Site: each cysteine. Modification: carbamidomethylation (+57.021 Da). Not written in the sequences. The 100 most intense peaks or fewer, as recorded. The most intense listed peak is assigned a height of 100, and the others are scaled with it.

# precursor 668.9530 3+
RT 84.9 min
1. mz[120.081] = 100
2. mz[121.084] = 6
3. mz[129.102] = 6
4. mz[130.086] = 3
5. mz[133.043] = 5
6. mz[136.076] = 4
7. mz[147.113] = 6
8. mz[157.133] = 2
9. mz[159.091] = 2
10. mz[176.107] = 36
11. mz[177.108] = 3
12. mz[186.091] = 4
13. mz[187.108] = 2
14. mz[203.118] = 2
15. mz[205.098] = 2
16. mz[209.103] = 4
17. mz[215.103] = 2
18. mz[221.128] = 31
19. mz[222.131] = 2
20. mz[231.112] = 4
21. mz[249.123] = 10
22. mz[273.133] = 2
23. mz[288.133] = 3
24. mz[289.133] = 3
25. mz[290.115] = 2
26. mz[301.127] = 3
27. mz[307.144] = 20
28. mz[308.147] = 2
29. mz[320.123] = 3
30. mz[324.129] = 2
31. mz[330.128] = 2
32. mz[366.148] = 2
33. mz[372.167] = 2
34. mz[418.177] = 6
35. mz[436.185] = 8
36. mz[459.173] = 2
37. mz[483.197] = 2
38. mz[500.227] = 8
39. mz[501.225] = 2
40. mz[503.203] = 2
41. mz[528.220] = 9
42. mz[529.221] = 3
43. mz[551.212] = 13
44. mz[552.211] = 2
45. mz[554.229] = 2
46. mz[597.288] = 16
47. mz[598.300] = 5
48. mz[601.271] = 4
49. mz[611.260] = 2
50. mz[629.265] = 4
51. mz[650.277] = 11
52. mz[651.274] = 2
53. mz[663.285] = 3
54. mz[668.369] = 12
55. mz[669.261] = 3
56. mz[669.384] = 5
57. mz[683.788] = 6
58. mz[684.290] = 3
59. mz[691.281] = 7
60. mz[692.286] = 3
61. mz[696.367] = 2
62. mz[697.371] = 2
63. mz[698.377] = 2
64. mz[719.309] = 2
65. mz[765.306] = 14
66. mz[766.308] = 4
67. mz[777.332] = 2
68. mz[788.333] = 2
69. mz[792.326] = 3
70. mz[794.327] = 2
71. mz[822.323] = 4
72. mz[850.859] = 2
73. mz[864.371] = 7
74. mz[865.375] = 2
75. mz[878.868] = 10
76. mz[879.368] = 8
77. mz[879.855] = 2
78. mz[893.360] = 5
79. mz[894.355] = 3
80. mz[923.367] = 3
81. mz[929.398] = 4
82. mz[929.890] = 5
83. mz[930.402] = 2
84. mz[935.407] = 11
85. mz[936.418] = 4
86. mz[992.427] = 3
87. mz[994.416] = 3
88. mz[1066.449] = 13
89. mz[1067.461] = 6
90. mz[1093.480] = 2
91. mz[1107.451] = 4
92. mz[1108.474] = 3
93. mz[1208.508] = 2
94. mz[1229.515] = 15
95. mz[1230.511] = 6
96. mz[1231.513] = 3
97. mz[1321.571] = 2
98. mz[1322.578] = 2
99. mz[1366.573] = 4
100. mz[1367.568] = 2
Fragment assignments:
  120.081 imm(F)
  121.084 imm(F) 13C
  129.102 y1-H2O
  130.086 y1-NH3
  133.043 imm(C(cam))
  136.076 imm(Y)
  147.113 y1
  187.108 internal VD-CO
  205.098 internal GF
  209.103 internal AH
  215.103 internal VD
  221.128 a2
  222.131 a2 13C
  231.112 b2-H2O
  249.123 b2
  273.133 internal HY-CO
  288.133 b3-H2O
  289.133 y2-H2O
  290.115 y2-NH3
  301.127 internal HY
  307.144 y2
  308.147 y2 13C
  320.123 internal GFD
  324.129 internal DAH
  330.128 internal DVD
  366.148 internal YMA
  372.167 internal AHY
  418.177 y3-H2O
  436.185 y3
  459.173 internal DVDE
  503.203 internal AHYM
  551.212 y4
  552.211 y4 13C
  650.277 y5
  651.274 y5 13C
  663.285 parent-NH3+++
  683.788 y11++
  684.290 y11++ 13C
  719.309 y12++
  765.306 y6
  766.308 y6 13C
  864.371 y7
  865.375 y7 13C
  878.868 y15++
  879.368 y15++ 13C
  929.398 y16++
  935.407 y8
  936.418 y8 13C
  1066.449 y9
  1067.461 y9 13C
  1229.515 y10
  1230.511 y10 13C
  1231.513 y10 13C2
  1366.573 y11
  1367.568 y11 13C
Possible sequences:
1. FTGFDAHYMAVDVDECK - confident, 99%
Mods: only the fixed ones
Molecular formula: C88H125N21O29S2
Monoisotopic mass: 2003.8393 Da
Intensity explained: 67%
Bonds covered: 14 of 16
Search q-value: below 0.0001
From protein: Mannan-binding lectin serine protease 1 (MASP1, P48740)
Residues: 128-144
Species: Homo sapiens
Observed mass: 2003.837 Da

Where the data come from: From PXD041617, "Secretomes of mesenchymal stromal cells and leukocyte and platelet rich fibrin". Sample species: Homo sapiens. Experimental condition: material: L-PRF conditioned medium; extract: conditioned medium, 3 kDa ultrafiltration. enzyme=trypsin. How were the spectra acquired? On LTQ Orbitrap Elite, using HCD.